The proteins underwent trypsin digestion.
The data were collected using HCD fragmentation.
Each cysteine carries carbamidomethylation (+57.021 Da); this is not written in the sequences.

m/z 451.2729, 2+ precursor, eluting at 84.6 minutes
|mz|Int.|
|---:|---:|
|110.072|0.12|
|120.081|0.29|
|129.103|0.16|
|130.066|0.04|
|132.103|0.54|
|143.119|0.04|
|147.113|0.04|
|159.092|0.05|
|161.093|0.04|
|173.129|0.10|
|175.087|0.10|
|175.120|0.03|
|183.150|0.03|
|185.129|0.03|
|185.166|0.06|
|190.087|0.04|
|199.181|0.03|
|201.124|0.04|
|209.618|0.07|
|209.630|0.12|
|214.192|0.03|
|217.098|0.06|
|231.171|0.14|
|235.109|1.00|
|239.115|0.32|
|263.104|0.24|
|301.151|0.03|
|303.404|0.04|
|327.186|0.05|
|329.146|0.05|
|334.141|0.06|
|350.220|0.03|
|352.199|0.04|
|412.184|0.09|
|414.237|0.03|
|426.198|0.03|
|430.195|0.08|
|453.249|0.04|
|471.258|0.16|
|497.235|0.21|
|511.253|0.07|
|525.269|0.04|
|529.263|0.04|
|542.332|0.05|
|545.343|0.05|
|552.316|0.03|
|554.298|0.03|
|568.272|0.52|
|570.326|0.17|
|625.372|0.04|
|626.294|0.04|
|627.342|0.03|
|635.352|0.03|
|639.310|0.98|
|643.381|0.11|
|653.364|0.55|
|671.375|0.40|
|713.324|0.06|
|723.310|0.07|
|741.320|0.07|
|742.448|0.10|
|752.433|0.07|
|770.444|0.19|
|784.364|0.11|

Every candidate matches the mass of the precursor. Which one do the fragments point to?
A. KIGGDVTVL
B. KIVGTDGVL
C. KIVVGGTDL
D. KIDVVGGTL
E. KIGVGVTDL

Candidate A. Counting the matched b and y ions gives 6 for A, 4 for B, 2 for C, 2 for D and 2 for E.

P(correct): 98%
Marked peaks:
b7-H2O+: 653.364
y1+: 132.103
b7+: 671.375
b8+: 770.444
b6+: 570.326
b5+: 471.258
y2+: 231.171
a7+: 643.381
a8+: 742.448
b8-H2O+: 752.433
int. GGDV: 329.146
b7-H2O++: 327.186
a6+: 542.332
b5-H2O+: 453.249
b6-H2O+: 552.316
a2+: 214.192